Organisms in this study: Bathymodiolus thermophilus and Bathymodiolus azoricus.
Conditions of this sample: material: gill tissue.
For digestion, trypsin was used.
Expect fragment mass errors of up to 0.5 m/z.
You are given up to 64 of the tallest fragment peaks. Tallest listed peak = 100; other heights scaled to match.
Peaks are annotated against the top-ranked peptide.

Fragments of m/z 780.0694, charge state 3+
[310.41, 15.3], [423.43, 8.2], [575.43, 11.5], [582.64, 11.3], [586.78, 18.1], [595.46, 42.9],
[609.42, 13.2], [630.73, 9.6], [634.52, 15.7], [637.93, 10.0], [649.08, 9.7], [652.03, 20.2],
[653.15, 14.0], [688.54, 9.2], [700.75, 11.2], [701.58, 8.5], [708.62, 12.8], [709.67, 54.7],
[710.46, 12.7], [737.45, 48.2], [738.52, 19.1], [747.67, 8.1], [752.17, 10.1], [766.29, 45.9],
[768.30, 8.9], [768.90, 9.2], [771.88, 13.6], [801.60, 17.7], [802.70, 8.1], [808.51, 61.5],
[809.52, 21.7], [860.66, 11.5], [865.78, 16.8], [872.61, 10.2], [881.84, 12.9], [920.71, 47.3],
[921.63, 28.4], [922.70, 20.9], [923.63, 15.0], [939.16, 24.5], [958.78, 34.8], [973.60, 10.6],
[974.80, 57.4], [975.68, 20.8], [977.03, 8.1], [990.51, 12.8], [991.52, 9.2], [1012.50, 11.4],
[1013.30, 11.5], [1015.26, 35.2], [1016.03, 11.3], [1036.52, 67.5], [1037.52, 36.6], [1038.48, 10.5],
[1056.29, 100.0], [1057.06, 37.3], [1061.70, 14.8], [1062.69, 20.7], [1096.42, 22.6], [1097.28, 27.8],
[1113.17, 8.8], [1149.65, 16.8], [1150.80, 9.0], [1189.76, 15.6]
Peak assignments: 310.41 y2 +YK, 423.43 y3 +I, 609.42 y5 +DA, 737.45 y6 +Q, 808.51 y7 +A, 1036.52 y9 +DL, 1149.65 y10 +I, 575.43 y10²⁺, 881.84 y16²⁺, 939.16 y17²⁺ +D, 974.80 y18²⁺ +A, 1056.29 y19²⁺ +Y, 1113.17 y20²⁺ +N, 990.51 b9, 1061.70 b10 +A, 1189.76 b11 +Q, 595.46 b11²⁺, 652.03 b12²⁺ +I, 709.67 b13²⁺ +D, 766.29 b14²⁺ +L, 801.60 b15²⁺ +A, 865.78 b16²⁺ +Q, 958.78 b18²⁺ +DA, 1015.26 b19²⁺ +I, 973.60 b9-NH3, 738.52 y6+i, 809.52 y7+i, 991.52 b9+i, 1037.52 y9+i, 1150.80 y10+i
Interpretation: INYADDKGIAQIDLAQDAIYK (secure, 99%)
PTMs: none | Molecular formula: C104H164N26O35 | Calculated monoisotopic mass: 2337.1852 Da | Precursor mass error: +0.5 ppm | Share of listed intensity explained: 63% | Neutral mass: 2337.186 Da